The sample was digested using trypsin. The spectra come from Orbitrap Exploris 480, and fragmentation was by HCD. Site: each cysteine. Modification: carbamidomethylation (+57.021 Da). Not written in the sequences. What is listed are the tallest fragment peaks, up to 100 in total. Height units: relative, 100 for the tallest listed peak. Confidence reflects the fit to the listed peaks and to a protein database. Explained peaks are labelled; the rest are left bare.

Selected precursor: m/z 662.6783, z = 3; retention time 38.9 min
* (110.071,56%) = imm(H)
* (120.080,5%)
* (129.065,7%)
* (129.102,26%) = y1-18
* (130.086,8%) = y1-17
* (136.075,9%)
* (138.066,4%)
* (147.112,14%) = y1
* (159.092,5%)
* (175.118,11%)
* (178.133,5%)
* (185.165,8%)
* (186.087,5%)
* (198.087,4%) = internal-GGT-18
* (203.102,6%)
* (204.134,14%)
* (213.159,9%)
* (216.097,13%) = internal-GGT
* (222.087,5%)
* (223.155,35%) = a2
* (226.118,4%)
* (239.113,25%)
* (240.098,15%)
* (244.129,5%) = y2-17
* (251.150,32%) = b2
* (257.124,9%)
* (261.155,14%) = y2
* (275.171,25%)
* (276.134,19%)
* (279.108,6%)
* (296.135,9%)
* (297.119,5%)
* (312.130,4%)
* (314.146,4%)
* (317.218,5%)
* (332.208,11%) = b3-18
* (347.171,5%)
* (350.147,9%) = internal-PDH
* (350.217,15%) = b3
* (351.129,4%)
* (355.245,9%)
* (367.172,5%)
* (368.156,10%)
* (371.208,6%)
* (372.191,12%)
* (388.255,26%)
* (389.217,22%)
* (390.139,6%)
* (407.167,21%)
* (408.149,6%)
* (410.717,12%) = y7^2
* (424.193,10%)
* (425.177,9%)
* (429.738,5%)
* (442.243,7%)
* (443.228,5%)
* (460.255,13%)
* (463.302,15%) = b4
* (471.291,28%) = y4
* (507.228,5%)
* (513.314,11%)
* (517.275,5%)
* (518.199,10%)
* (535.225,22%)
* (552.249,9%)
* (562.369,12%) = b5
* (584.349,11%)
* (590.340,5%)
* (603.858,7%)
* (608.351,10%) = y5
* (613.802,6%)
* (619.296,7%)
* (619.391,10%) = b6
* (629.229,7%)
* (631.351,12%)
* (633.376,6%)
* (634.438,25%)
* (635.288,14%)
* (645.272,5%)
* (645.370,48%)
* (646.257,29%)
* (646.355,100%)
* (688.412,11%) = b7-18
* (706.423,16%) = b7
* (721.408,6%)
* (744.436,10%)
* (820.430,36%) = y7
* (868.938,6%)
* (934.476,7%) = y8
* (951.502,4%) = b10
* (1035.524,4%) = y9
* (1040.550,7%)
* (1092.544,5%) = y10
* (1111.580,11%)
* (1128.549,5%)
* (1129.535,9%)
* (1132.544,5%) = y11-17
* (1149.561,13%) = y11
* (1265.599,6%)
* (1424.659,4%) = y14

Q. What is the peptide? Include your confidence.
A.
1. HIVLVGSMGGTNPDHPLNK (0.99)

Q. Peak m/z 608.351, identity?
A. Assignment for m/z 608.351: y5, i.e. the last 5 residues (HPLNK), charge 1+.

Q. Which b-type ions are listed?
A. b2, b3, b4, b5, b6, b7 and b10.

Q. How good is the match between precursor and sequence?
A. -1.1 ppm, based on a calculated m/z of 662.6790.

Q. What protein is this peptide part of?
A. RNB domain-containing protein (HID58_089999, A0ABQ7Y0M8, Brassica napus), residues 137 to 155 (not unique: other genes encoding it, 3).